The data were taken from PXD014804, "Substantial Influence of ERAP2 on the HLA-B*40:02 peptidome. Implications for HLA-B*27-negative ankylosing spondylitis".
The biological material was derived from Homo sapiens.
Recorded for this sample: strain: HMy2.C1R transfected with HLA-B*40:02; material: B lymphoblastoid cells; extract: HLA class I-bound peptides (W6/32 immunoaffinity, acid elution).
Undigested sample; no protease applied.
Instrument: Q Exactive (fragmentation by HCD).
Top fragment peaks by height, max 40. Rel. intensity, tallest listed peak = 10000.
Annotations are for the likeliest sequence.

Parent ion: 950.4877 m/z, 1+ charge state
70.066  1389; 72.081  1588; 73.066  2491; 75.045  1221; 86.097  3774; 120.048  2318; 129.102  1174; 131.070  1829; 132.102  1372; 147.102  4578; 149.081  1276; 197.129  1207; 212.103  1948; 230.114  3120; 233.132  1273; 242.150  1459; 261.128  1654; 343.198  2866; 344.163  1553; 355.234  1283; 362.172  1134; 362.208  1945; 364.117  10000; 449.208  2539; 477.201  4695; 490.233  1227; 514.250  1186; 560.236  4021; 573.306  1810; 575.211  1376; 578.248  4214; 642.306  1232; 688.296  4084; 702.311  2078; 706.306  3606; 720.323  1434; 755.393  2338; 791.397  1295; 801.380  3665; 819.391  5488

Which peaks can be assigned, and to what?
364.12: b3 | 819.39: b7 | 477.20: b4 | 578.25: b5 | 688.30: b6-H2O | 560.24: b5-H2O | 86.10: imm L/I | 801.38: b7-H2O | 706.31: b6 | 230.11: int. TQ | 343.20: int. ITQ | 449.21: a4 | 755.39: b7-CH4SO | 212.10: int. TQ-H2O | 261.13: int. M[Oxidation]I | 344.16: int. M[Oxidation]IT-H2O | 242.15: int. QL | 132.10: y1 | 791.40: a7 | 355.23: y3-H2O | 233.13: int. M[Oxidation]I-CO | 642.31: b6-CH4SO | 490.23: int. M[Oxidation]ITQ | 514.25: b5-CH4SO | 362.17: int. M[Oxidation]IT

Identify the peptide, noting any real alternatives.
SEM[Oxidation]ITQLL (0.99)